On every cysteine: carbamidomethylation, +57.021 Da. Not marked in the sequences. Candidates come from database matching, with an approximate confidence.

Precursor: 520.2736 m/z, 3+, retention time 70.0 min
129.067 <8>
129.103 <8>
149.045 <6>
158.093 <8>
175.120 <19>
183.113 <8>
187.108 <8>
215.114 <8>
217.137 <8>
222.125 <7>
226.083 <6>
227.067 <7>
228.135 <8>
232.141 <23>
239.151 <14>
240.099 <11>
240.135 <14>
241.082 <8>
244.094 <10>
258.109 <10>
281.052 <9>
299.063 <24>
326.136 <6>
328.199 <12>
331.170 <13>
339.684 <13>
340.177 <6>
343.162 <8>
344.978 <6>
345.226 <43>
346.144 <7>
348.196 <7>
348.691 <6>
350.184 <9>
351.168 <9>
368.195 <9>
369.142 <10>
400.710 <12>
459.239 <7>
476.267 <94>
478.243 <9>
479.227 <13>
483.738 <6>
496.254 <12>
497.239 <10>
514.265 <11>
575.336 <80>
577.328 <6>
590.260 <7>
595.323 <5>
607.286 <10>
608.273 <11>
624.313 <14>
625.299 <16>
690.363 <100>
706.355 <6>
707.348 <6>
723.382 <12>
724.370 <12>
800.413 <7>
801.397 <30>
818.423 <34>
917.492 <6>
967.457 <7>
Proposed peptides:
#1 QKQEQVQDVMLGR, probability 99%
Modified residues: none
Precursor mass error: +3.6 ppm
Neutral mass: 1557.799 Da
Fragment matches: y6 690.363, y4 476.267, y5 575.336, y3 345.226, y7 818.423, y7-NH3 801.397, y2 232.141, y1 175.120, b5-NH3 625.299, b2-NH3 240.135, b5-H2O 624.313, b2-H2O 239.151, y7-H2O²⁺ 400.710, b6-H2O 723.382, y3-NH3 328.199, b6-NH3 724.370, b4-H2O 496.254, int QE-H2O 240.099, b4 514.265, b4-NH3 497.239, int QE 258.109, int QD 244.094, b3-NH3 368.195, y1-NH3 158.093, y2-NH3 215.114, int VQD 343.162, int QV 228.135, b8-NH3 967.457, int DVM 346.144, y7-H2O 800.413, b8-H2O²⁺ 483.738, y8 917.492

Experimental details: The sample originates from Homo sapiens. Enzyme: trypsin. The spectra were recorded with HCD fragmentation.